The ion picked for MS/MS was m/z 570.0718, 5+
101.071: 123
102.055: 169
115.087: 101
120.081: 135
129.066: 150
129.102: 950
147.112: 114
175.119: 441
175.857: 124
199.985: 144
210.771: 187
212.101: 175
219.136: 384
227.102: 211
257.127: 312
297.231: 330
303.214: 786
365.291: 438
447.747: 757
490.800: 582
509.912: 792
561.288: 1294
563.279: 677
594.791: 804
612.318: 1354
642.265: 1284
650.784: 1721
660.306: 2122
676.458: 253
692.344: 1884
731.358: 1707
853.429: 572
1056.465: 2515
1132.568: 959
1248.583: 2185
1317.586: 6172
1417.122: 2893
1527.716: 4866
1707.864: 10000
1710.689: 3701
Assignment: (+42.01)-AEQEKPKEEHAPINFDENHEEKR
P(correct): 0.90
Mods: acetylation on the N-terminus
Chemical formula: C121H184N36O44
Calculated mass: 2845.3267 Da
Mass error: -1.4 ppm
Backbone bonds with an ion: 8 of 22
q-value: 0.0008
Taxon: Chlamydomonas reinhardtii
Annotated peaks: {"y1": 175.12, "y2": 303.21, "y4": 561.29, "y8": 1056.47, "y10": 1317.59, "y12": 1527.72, "y12+++": 509.91, "b7": 853.43, "b10": 1248.58, "b11++": 660.31, "y10-NH3++": 650.78, "imm Q": 101.07, "imm E": 102.06, "imm F": 120.08}

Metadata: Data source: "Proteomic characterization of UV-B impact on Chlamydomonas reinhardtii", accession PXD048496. Sample: Chlamydomonas reinhardtii. Cells disrupted with glass beads; membrane-enriched pellet solubilized in SDS/Laemmli, stacked in NuPAGE gel, in-gel trypsin digestion; nanoLC-MS/MS on a C18 column with 120-min gradient, Q Exactive HF, label-free. The sample: material: cells, membrane-enriched pellet; treatment: UV-B; time: 16 h; medium: High Salt Medium. Proteolysis: trypsin. Instrument = Q Exactive HF.